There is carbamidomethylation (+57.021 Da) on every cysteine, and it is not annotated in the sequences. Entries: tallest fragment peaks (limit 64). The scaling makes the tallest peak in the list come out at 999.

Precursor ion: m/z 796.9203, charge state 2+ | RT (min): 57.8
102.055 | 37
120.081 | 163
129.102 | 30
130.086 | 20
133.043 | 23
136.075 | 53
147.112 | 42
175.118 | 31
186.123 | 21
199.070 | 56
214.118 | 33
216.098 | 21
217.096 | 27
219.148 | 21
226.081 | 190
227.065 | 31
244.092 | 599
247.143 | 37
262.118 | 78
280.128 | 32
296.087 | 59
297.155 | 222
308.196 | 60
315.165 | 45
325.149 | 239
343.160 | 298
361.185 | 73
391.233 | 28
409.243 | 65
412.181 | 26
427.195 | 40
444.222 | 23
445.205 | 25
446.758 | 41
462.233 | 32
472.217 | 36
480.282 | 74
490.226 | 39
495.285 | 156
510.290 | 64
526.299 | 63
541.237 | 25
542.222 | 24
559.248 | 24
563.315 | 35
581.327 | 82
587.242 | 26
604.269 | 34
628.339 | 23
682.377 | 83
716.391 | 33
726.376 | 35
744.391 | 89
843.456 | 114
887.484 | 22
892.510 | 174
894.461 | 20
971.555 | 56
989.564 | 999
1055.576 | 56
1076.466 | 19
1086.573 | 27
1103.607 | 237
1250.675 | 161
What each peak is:
  147.112 y1 +K
  409.243 y3 +YV
  510.290 y4 +T
  581.327 y5 +A
  682.377 y6 +T
  892.510 y8 +PI
  446.758 y8^2+
  989.564 y9 +P
  495.285 y9^2+
  1103.607 y10 +N
  1250.675 y11 +F
  244.092 b2 +EN
  343.160 b3 +V
  490.226 b4 +F
  604.269 b5 +N
  129.102 y1-H2O
  130.086 y1-NH3
  391.233 y3-H2O
  563.315 y5-H2O
  971.555 y9-H2O
  1086.573 y10-NH3
  226.081 b2-H2O
  227.065 b2-NH3
  325.149 b3-H2O
  472.217 b4-H2O
  587.242 b5-NH3
  102.055 a1
  216.098 a2
  315.165 a3
  462.233 a4
  186.123 NV-CO internal
  214.118 NV internal
  219.148 VF-CO internal
  247.143 VF internal
  262.118 FN internal
  308.196 PPI internal
  361.185 NVF internal
  480.282 PPITA internal
  120.081 immonium F
  136.075 immonium Y
Match: ENVFNPPITATYVK
Certainty: confident
Mods: none
Formula: C74H113N17O22
Error: +0.9 ppm
Neutral mass: 1591.826 Da
Residues whose order the peaks leave open: E1-N2, P7-I8, Y12-V13

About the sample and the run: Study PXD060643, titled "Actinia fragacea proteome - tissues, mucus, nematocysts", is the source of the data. The sample originates from Actinia fragacea. Recorded for this sample: material: nematocysts; extract: SDT buffer protein extract, trypsin digest. The proteins were cleaved with trypsin. Tandem mass spectra were obtained on Q Exactive HF.